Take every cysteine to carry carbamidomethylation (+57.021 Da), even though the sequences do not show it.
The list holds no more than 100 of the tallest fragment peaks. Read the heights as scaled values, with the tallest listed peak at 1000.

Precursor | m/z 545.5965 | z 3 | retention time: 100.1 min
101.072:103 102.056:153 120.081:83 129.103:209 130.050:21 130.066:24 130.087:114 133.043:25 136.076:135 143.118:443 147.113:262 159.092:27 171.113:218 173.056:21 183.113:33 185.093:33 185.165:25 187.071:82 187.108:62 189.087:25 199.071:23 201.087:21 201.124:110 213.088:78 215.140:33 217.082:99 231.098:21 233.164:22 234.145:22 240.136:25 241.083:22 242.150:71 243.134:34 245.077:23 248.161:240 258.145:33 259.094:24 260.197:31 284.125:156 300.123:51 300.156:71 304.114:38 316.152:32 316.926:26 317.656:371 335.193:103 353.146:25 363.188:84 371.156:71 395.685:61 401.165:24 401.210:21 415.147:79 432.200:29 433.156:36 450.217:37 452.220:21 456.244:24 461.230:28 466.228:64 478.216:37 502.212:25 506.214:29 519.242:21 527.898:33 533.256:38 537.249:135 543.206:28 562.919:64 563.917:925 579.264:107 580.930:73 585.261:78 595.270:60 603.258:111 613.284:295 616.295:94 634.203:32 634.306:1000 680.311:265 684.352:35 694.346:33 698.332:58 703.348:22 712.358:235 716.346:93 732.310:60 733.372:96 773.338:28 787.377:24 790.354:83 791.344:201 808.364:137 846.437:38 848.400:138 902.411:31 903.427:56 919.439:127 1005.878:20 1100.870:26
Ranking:
#1 GIETSDIADVPSDTSK, secure, 99%
Calculated mass: 1633.7683 Da | Precursor error: -0.4 ppm | Intensity explained: 43% | Neutral mass: 1633.768 Da | Order not shown by the fragments: G1-I2, T4-D6
Explained peaks:
m/z 102.056: immonium E
m/z 129.103: y_1-H2O+
m/z 130.087: y_1-NH3+
m/z 143.118: a_2+
m/z 147.113: y_1+
m/z 171.113: b_2+
m/z 234.145: y_2+
m/z 300.156: b_3+
m/z 304.114: internal-TSD
m/z 316.152: internal-SDI
m/z 317.656: y_6++
m/z 335.193: y_3+
m/z 401.165: internal-PSDT
m/z 433.156: internal-ETSD
m/z 450.217: y_4+
m/z 519.242: y_5-H2O+
m/z 537.249: y_5+
m/z 603.258: b_6+
m/z 616.295: y_6-H2O+
m/z 634.306: y_6+
m/z 698.332: b_7-H2O+
m/z 716.346: b_7+
m/z 733.372: y_7+
m/z 787.377: b_8+
m/z 848.400: y_8+
m/z 902.411: b_9+
m/z 919.439: y_9+

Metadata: The biological material was derived from Homo sapiens. The sample: material: colorectal tissue, microdissected cells (FFPE); clinical group: adenoma. Fragmented using HCD.